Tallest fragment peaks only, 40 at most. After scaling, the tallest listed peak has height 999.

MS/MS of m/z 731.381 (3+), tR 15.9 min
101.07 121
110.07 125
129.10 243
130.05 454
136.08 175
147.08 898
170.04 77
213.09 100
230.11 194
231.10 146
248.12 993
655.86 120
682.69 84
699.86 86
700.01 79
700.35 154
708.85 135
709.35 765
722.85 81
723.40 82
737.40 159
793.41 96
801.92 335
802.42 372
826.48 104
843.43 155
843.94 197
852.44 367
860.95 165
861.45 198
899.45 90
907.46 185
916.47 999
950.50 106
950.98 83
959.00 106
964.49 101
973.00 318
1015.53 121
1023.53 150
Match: IAKNRKDIENQYETQITQ
Reliability: 0.90
Lower-ranked matches: n/a
Mods: none
Elemental formula: C93H154N28O33
Monoisotopic mass: 2191.1233 Da
Bonds covered: 7 of 17
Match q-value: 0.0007
Precursor neutral mass: 2191.121 Da
Cleavage: one end was not made by the enzyme
Order taken from the database: I1-Q11
Ion assignments: 101.07: imm Q; 130.05: y1-NH3; 136.08: imm Y; 147.08: y1; 230.11: y2-H2O; 231.10: y2-NH3; 248.12: y2; 655.86: b11²⁺; 737.40: b12²⁺; 793.41: b13-NH3²⁺; 801.92: b13²⁺; 802.42: b13²⁺ M+1; 843.43: b14-H2O²⁺; 843.94: b14-NH3²⁺; 852.44: b14²⁺; 907.46: b15-H2O²⁺; 916.47: b15²⁺; 964.49: b16-NH3²⁺; 973.00: b16²⁺; 1023.53: b17²⁺

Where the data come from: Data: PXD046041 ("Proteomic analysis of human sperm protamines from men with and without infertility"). The sample analysed here came from Homo sapiens. Hypotonic sperm lysis, reduction/alkylation, HCl acid extraction and TCA precipitation of protamines; SDS-PAGE protamine 1/2 bands digested with trypsin, chymotrypsin or elastase; nanoLC C18 30 min gradient, Orbitrap Fusion Lumos data-dependent MS/MS. Sample conditions: material: sperm; extract: acid-extracted protamines, gel bands of protamine 1 and 2. Digested with chymotrypsin. Instrument for these spectra: Orbitrap Fusion Lumos.